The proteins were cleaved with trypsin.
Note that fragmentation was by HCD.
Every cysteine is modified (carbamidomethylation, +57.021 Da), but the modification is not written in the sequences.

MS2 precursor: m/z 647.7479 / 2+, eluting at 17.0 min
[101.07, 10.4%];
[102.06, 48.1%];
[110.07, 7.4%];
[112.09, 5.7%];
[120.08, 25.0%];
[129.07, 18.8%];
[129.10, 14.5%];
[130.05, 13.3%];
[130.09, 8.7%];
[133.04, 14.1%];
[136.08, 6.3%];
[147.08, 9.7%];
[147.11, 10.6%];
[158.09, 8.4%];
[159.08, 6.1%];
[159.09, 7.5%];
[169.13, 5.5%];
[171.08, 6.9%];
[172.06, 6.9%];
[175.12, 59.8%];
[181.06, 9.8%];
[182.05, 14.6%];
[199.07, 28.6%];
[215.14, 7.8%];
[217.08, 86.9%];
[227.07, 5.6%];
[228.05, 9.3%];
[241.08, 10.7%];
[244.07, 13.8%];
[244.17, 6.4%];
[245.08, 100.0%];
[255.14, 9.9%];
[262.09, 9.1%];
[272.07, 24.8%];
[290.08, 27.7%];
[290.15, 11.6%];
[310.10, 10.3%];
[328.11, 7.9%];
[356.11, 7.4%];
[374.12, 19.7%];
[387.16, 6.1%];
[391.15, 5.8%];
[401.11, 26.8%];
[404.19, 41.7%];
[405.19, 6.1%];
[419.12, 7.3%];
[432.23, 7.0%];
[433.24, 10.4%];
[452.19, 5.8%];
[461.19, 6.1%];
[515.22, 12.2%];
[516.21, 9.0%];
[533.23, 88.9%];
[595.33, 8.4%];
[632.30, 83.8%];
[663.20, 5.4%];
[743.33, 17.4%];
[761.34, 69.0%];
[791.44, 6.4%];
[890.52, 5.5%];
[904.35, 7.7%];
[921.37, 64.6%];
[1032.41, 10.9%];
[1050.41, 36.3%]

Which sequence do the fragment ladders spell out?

The precursor at m/z 647.7479, charge 2+, has a neutral mass of 1293.481 Da.

Series: y; read from: C-terminus; start: water plus a proton (19.018):
y1 175.12: +156.10 = R
y2 290.15: +115.03 = D
y3 404.19: +114.04 = N
y4 533.23: +129.04 = E
y5 632.30: +99.07 = V
y6 761.34: +129.04 = E
y7 921.37: +160.03 = C(+57.02)
y8 1050.41: +129.04 = E
Whole peptide (MH+) minus the last y ion: 244.08 = maybe D + E, or M(+15.99) + P; order not shown

b ions read from the N-terminal end; the starting point is a proton (1.007):
b2 245.08: +244.07 = maybe D + E, or M(+15.99) + P; order not shown
b3 374.12: +129.04 = E
b5 663.20: +289.08 = maybe C(+57.02) + E; order not shown

Result: <244.07>ECEVENDR, incomplete where a mass is shown.

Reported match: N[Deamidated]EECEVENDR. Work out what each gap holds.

244.07: N[Deamidated]E, 244.070 by calculation
Whole peptide: calculated 1293.478 Da, measured 1293.481.

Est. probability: 95%
Peak assignments: {"102.06": "imm E", "112.09": "imm R-NH3", "133.04": "imm C(cam)", "158.09": "y1-NH3+", "175.12": "y1+", "217.08": "a2+", "227.07": "b2-H2O+", "228.05": "b2-NH3+", "245.08": "b2+", "262.09": "internal EC-CO", "272.07": "internal EC-H2O", "290.08": "internal EC", "290.15": "y2+", "356.11": "b3-H2O+", "374.12": "b3+", "387.16": "y3-NH3+", "401.11": "internal EEC-H2O", "404.19": "y3+", "419.12": "internal EEC", "452.19": "y7-H2O++", "461.19": "y7++", "515.22": "y4-H2O+", "516.21": "y4-NH3+", "533.23": "y4+", "632.30": "y5+", "663.20": "b5+", "743.33": "y6-H2O+", "761.34": "y6+", "904.35": "y7-NH3+", "921.37": "y7+", "1032.41": "y8-H2O+", "1050.41": "y8+"}